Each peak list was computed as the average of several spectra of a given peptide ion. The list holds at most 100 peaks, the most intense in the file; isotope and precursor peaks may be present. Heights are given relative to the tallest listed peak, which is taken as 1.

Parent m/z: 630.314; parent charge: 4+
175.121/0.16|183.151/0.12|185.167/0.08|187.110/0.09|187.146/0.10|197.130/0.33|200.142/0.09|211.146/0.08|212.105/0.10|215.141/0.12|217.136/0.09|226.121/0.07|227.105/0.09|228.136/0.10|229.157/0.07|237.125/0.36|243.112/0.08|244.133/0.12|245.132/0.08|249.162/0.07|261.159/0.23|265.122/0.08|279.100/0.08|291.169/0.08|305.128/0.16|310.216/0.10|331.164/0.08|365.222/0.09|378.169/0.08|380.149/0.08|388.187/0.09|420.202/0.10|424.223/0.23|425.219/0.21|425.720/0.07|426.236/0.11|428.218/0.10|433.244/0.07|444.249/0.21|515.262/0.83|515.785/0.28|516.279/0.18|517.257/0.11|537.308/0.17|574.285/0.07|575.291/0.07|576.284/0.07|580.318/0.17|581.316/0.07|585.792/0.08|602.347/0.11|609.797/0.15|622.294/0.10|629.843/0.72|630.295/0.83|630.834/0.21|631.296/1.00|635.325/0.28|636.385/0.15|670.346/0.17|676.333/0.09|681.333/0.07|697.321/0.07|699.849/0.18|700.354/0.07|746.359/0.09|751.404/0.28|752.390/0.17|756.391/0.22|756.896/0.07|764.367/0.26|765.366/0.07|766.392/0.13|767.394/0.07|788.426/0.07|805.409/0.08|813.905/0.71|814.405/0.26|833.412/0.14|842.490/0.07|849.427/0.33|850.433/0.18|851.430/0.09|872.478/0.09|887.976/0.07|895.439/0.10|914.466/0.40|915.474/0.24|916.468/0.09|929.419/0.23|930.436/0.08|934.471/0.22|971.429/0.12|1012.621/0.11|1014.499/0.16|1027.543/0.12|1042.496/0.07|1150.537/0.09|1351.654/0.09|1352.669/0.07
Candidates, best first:
1. SDKLPEYTTDVNQLYDVLYNK (confident, 99%)
Mods: none | Calculated monoisotopic mass: 2517.2275 Da | Matched intensity: 17% | Residues whose order the peaks leave open: S1-K3, P5-E6, T8-D10, V11-Q13, D16-V17, N20-K21
Fragment matches:
  261.159 y2 +NK
  424.223 y3 +Y
  537.308 y4 +L
  751.404 y6 +DV
  914.466 y7 +Y
  331.164 b3 +SDK
  444.249 b4 +L
  670.346 b6 +PE
  833.412 b7 +Y
  1150.537 b10 +TTD
  746.359 b13^2 +VNQ
  244.133 y2-NH3
  426.236 b4-H2O
  805.409 a7
  378.169 int(YDV)
  915.474 y7+i
  916.468 y7+2i

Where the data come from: Material from Escherichia coli was analysed. MS2 fragmentation method: HCD.